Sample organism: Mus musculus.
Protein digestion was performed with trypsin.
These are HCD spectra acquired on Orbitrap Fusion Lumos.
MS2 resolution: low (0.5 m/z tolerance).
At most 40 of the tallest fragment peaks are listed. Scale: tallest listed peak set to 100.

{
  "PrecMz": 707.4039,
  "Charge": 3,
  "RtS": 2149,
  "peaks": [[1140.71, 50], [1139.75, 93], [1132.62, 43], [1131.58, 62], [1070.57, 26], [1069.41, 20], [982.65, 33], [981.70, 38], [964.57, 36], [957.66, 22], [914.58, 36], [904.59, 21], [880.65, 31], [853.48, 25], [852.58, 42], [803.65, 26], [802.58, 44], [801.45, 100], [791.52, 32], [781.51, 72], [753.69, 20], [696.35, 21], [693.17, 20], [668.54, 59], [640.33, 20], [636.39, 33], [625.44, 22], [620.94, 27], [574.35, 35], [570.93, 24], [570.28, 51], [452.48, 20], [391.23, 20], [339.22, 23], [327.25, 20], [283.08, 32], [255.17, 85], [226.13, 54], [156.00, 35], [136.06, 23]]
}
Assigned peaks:
y7: 801.45
y8 +L: 914.58
y10 +PQ: 1139.75
y10^2: 570.28
y11^2 +T: 620.94
y14^2 +EIV: 791.52
b6: 668.54
b7 +I: 781.51
b7^2: 391.23
b8 +V: 880.65
b9 +T: 981.70
y7+i: 802.58
y10+i: 1140.71
What it could be:
- RVPSVEIVTPQLPTVEVEK - 0.90
PTMs: none
Monoisotopic mass: 2119.1889 Da
Share of listed intensity explained: 44%
From protein: Periaxin (Prx, O55103)
Position in protein: 845-863
Protein's organism: Mus musculus
Precursor neutral mass: 2119.190 Da
Peptide ends: one end was not made by the enzyme